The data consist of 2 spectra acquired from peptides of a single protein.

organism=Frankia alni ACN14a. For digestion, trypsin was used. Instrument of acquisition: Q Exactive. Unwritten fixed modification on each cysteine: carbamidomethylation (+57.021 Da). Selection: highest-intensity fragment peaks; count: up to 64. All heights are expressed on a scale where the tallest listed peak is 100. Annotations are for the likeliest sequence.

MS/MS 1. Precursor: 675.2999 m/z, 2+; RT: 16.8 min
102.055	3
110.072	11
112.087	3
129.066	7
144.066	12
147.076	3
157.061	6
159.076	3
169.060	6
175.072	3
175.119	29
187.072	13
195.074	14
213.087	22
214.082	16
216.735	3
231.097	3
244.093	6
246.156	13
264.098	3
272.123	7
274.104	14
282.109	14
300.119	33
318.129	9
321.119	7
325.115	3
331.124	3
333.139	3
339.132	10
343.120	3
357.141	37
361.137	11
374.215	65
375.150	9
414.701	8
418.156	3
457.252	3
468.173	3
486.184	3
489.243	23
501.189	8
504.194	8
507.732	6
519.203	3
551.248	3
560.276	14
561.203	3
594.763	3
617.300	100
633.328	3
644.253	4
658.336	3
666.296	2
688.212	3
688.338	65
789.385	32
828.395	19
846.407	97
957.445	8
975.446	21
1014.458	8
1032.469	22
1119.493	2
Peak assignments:
y1 +R 175.119
y2 +A 246.156
y4 +GA 374.215
y5 +D 489.243
y6 +A 560.276
y7 +G 617.300
y8 +A 688.338
y9 +T 789.385
y10 +G 846.407
y11 +E 975.446
y12 +G 1032.469
y13 +S 1119.493
b1 +(ac)-T 144.066
b2 +S 231.097
b3 +S 318.129
b4 +G 375.150
b5 +E 504.194
y10-18 828.395
y10-18^2 414.701
y11-18 957.445
y12-18 1014.458
y12-18^2 507.732
y13-18^2 551.248
y14-18^2 594.763
b2-18 213.087
b3-18 300.119
b4-18 357.141
b5-18 486.184
b7-18 644.253
parent-18^2 666.296
internal-AG 129.066
internal-SS-28 147.076
internal-SS-18 157.061
internal-GT 159.076
internal-GE-18 169.060
internal-SS 175.072
internal-GE 187.072
internal-GEG 244.093
internal-SGE 274.104
internal-SGEG 331.124
internal-SSGE 361.137
imm. E 102.055
imm. R-17 112.087
Likeliest peptide: (ac)-TSSGEGTAGADGAAR
Confidence in the match: near certain
Alternatives: n/a

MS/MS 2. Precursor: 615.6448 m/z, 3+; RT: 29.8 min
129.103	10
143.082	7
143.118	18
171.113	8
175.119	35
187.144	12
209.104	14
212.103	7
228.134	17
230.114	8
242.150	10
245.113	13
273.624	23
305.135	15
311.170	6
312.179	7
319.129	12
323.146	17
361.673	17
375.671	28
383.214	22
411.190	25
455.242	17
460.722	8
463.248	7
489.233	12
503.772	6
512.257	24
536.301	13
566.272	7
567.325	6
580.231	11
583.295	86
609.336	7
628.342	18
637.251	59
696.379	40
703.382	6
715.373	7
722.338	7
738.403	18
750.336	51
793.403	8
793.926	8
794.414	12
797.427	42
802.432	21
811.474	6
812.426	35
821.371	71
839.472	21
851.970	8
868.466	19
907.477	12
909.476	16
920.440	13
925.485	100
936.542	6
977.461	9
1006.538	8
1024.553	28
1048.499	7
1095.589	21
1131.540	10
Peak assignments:
y1 +R 175.119
y2 +H 312.179
y3 +A 383.214
y4 +E 512.257
y5 +A 583.295
y6 +I 696.379
y7 +T 797.427
y8 +A 868.466
y9 +G 925.485
y9^2 463.248
y10 +V 1024.553
y11 +A 1095.589
b2 +HA 209.104
b3 +N 323.146
b5 +PC 580.231
b6 +G 637.251
b6^2 319.129
b7 +I 750.336
b7^2 375.671
b8 +A 821.371
b8^2 411.190
b9 +V 920.440
b9^2 460.722
b10 +G 977.461
b10^2 489.233
b11 +A 1048.499
y5-17 566.272
y9-18 907.477
y10-18 1006.538
y10-18^2 503.772
b3-18 305.135
b12-18 1131.540
a7 722.338
internal-GI-28 143.118
internal-GI 171.113
internal-NP 212.103
internal-AVG 228.134
internal-GAT 230.114
Likeliest peptide: HANPCGIAVGATIAEAHR
Confidence in the match: near certain
Alternatives: n/a
Another precursor seems to contribute: AAVQALREPPPSPEQVR (3+, m/z 615.67): b2 143.082, b3 242.150, y5 628.342, y6 715.373, y7 812.426, b8 839.472, y8 909.476

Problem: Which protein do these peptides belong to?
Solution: Bifunctional purine biosynthesis protein PurH (purH, Q0RRJ4).

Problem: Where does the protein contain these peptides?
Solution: TSSGEGTAGADGAAR (2-16), HANPCGIAVGATIAEAHR (309-326).

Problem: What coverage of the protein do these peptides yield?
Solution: 33 of 548 residues (6%).